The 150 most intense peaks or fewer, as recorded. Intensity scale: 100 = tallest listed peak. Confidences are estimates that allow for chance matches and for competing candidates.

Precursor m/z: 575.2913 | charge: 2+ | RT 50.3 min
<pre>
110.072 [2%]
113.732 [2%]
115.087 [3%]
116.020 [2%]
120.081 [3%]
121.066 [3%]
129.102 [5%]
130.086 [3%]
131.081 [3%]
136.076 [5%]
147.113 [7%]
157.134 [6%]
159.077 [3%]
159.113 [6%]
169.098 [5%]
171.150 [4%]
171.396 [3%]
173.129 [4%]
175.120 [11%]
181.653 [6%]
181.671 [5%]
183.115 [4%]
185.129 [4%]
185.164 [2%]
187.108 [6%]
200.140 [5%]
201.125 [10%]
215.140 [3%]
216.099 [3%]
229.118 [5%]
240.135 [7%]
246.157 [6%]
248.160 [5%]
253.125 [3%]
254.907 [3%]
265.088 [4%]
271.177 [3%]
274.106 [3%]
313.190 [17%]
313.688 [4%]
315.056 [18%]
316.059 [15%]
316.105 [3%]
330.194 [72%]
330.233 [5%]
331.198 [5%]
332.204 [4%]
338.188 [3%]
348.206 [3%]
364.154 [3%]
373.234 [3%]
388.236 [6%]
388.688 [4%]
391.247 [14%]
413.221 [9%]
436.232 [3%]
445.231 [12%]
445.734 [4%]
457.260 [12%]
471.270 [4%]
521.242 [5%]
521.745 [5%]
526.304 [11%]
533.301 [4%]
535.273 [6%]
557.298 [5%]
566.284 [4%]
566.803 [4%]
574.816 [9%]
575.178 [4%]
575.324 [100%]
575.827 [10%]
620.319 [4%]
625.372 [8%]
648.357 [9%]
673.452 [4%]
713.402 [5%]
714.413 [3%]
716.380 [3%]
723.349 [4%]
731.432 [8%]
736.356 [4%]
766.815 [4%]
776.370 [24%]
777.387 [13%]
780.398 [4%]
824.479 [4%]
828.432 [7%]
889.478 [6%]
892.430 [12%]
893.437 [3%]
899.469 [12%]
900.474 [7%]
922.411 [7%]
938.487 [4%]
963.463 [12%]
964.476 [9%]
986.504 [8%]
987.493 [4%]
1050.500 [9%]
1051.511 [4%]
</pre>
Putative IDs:
1. SLPGM(ox)LM(ox)AAAR 90%
Mods: oxidation on M5 and oxidation on M7 | Chemical formula: C47H84N14O15S2 | Cleavages seen: 6 of 10 | Protein match: Dihydroxy-acid dehydratase (ilvD, P9WKJ5) | Protein positions: 140-150 | Observed mass: 1148.568 Da
Ions assigned: 175.12 y1, 246.16 y2, 388.24 y4, 535.27 y5, 648.36 y6, 201.13 b2, 471.27 y5-CH4SO, 183.12 b2-H2O, 173.13 a2, 566.28 prec-H2O^2

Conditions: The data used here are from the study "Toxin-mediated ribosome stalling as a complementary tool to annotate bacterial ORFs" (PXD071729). Taxonomy: Mycobacterium tuberculosis H37Rv. Digest: trypsin. Which instrument? Orbitrap Eclipse.